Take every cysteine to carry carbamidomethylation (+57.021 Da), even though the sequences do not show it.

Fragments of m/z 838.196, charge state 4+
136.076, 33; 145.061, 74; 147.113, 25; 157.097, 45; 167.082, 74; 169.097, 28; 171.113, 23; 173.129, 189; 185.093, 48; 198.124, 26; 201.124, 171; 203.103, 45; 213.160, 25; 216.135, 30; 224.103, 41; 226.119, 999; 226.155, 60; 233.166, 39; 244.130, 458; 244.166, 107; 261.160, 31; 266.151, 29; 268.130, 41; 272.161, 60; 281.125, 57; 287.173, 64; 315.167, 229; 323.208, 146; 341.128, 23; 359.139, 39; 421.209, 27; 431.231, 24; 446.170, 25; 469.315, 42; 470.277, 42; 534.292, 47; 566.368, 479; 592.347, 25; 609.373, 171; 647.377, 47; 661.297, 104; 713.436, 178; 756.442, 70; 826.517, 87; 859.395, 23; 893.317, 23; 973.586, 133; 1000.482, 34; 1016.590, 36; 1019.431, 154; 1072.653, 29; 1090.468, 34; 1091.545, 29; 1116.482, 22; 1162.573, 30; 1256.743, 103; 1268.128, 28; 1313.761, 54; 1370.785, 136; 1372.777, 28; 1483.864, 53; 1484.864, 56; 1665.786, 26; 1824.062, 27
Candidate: [Carbamyl]-TVAPSTCSKPTCPPPELLGGPSVFIFPPKPK - 0.90
PTMs: carbamylation on the N-terminus
Calculated mass: 3348.7250 Da
Matched intensity: 74%
Measured neutral mass: 3348.755 Da
Stretches of unproven order: P4-L17, P21-S22, P28-K29
Assignments: b1 at 145.061, y1 at 147.113, int(PS-28) at 157.097, int(PS-18) at 167.082, int(AP) at 169.097, int(VA) at 171.113, int(PS) at 185.093, a2 at 216.135, b2-18 at 226.119, y2-18 at 226.155, int(FI-28) at 233.166, b2 at 244.130, y2 at 244.166, int(FI) at 261.160, a3 at 287.173, b3 at 315.167, int(PPK) at 323.208, int(PTC-18) at 341.128, int(PTC) at 359.139, int(PPPE) at 421.209, int(PSVF) at 431.231, int(PSTC) at 446.170, y4 at 469.315, int(FPPK) at 470.277, int(PPPEL) at 534.292, y5 at 566.368, int(PPPELL) at 647.377, int(PSTCSK) at 661.297, y6 at 713.436, y7 at 826.517, y8 at 973.586, y9 at 1072.653, y11 at 1256.743, y12 at 1313.761, y13 at 1370.785, y14 at 1483.864, y14 iso1 at 1484.864

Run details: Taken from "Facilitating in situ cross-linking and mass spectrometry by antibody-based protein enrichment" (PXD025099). The origin of the sample is Homo sapiens. The sample: treatment: no cross-linker; extract: anti-CCT antibody immunoprecipitation. Digestion was done with trypsin. Spectra from Q Exactive HF, fragmentation method HCD.